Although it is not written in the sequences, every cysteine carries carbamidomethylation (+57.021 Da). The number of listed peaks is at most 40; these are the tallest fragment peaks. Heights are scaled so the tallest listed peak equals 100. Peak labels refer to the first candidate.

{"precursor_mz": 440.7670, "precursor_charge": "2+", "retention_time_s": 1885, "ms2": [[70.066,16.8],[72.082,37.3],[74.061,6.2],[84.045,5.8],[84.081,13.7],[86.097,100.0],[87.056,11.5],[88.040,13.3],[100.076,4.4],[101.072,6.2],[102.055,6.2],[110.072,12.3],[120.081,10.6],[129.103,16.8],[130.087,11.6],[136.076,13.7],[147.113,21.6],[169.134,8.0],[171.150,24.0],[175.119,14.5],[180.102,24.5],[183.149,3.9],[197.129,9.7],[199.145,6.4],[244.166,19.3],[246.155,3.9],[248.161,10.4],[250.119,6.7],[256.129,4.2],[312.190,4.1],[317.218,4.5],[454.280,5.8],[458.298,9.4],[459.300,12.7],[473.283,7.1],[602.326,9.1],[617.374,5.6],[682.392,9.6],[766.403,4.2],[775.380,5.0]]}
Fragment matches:
147.113,y1 +K
317.218,y3 +GL
454.280,y4 +H
682.392,y6 +EV
199.145,b2 +VV
129.103,y1-18
130.087,y1-17
171.150,a2
72.082,immonium V
84.045,immonium E-18
84.081,immonium K-17
86.097,immonium L/I
102.055,immonium E
110.072,immonium H
Best match: VVEVHGLK - firm, 98%
PTMs: none
Error: +1.9 ppm
Bonds covered: 4 of 7
Source protein: Probable glycerol-3-phosphate dehydrogenase, mitochondrial (gpdh-3, P90795)
Protein positions: 452-459
Taxon: Caenorhabditis elegans
Measured neutral mass: 879.519 Da
Residues whose order the peaks leave open: E3-V4, G6-L7

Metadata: The study's record names Caenorhabditis elegans and Homo sapiens. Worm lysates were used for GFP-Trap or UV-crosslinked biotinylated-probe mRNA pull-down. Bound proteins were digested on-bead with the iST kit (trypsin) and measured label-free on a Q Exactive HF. The enzyme used for digestion was trypsin. The spectra come from Q Exactive HF, and fragmentation was by HCD.